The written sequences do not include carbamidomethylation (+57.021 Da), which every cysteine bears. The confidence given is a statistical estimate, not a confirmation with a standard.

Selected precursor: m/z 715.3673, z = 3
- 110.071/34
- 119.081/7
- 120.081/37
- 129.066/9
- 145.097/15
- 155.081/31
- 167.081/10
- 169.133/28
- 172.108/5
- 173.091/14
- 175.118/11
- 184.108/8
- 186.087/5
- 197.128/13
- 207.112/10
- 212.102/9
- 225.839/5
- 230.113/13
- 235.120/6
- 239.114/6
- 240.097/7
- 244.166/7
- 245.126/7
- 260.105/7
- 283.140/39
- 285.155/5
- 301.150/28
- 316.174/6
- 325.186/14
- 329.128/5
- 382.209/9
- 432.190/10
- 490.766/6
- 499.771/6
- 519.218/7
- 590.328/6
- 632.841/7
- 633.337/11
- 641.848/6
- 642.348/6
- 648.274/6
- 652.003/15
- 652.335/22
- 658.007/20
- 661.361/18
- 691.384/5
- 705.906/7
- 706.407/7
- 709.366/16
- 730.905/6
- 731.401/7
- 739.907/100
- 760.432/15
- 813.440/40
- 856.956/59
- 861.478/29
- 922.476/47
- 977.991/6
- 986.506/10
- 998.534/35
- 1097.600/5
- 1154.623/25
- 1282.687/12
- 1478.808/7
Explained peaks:
175.118: y1
590.328: y5
661.361: y6
760.432: y7
861.478: y8
998.534: y9
499.771: y9++
1097.600: y10
1154.623: y11
1282.687: y12
641.848: y12++
691.384: y13++
1478.808: y14
739.907: y14++
813.440: y15++
856.956: y16++
922.476: y17++
986.506: y18++
658.007: y18+++
173.091: b2
301.150: b3
432.190: b4
519.218: b5
245.126: y2-NH3
172.108: y3-H2O++
490.766: y9-H2O++
632.841: y12-H2O++
633.337: y12-NH3++
730.905: y14-H2O++
731.401: y14-NH3++
977.991: y18-NH3++
155.081: b2-H2O
283.140: b3-H2O
648.274: b6-H2O
145.097: a2
709.366: p-H2O+++
169.133: internal PV-CO
186.087: internal QG
197.128: internal PV
212.102: internal TQ-H2O
230.113: internal TQ
239.114: internal HT
260.105: internal QM
285.155: internal VQG
325.186: internal PVQ
382.209: internal PVQG
110.071: H immonium
120.081: F immonium
642.348: y12++ M+1
Matches: {"ATQMSFPVQGVHTVAQTVSR": 0.99}
Theoretical neutral mass: 2143.0844 Da
Precursor error: -2.0 ppm
Bond coverage: 15 of 19
Neutral mass: 2143.080 Da
Cleavage: one end was not made by the enzyme

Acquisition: Derived from Homo sapiens. Structural study of the recombinant 13-subunit human PBAF chromatin remodeling complex bound to an in vitro acetylated nucleosome in the ADP-BeF3 state. Cross-linking mass spectrometry of the PBAF-nucleosome complex supported cryo-EM model building; the three runs are repeat injections of one cross-linked sample. Recorded for this sample: strain: Expi293F; material: purified recombinant PBAF complex bound to acetylated nucleosome; treatment: DSS cross-linking with ADP-BeF3. Proteolysis was carried out with trypsin. Instrument: Q Exactive, HCD.